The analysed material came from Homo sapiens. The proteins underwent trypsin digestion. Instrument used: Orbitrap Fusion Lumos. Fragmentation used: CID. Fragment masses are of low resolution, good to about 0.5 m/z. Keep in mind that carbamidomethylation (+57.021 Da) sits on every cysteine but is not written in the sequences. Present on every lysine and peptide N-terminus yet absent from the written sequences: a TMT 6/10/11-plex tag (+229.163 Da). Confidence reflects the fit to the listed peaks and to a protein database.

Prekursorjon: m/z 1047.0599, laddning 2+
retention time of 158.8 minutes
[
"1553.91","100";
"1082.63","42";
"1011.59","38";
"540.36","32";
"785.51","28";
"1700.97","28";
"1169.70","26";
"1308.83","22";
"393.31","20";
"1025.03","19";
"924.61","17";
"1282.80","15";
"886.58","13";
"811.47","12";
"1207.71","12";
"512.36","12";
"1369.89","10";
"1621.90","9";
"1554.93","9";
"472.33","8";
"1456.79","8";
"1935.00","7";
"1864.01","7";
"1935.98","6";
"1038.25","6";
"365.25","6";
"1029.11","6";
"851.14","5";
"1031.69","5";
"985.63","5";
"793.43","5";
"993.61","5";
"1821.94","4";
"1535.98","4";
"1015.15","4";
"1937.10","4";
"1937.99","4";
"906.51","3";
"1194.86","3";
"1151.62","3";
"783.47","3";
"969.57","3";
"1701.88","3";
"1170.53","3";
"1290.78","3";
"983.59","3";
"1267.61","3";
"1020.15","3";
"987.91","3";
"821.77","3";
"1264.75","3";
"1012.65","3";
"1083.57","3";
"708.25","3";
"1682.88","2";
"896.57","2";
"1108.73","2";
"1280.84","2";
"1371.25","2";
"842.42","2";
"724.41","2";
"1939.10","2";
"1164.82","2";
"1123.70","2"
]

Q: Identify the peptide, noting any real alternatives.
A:
#1 YFPSSLSPVTPSESLPR, 99%

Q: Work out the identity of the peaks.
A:
472.33,y4
785.51,y7
886.58,y8
985.63,y9
1082.63,y10
1169.70,y11
1282.80,y12
1369.89,y13
1456.79,y14
1553.91,y15
1700.97,y16
851.14,y16^2
393.31,b1
540.36,b2
724.41,b4
811.47,b5
924.61,b6
1011.59,b7
1108.73,b8
1207.71,b9
1308.83,b10
1621.90,b13
1821.94,b15
1151.62,y11-H2O
1264.75,y12-H2O
1535.98,y15-H2O
1682.88,y16-H2O
793.43,b5-H2O
906.51,b6-H2O
993.61,b7-H2O
1290.78,b10-H2O
365.25,a1
512.36,a2
783.47,a5
896.57,a6
983.59,a7
1280.84,a10
1038.25,precursor-H2O^2
1012.65,b7 13C
1083.57,y10 13C
1170.53,y11 13C
1554.93,y15 13C
1701.88,y16 13C

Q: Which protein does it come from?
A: CXXC-type zinc finger protein 1 (CXXC1, Q9P0U4), residues 218 to 234.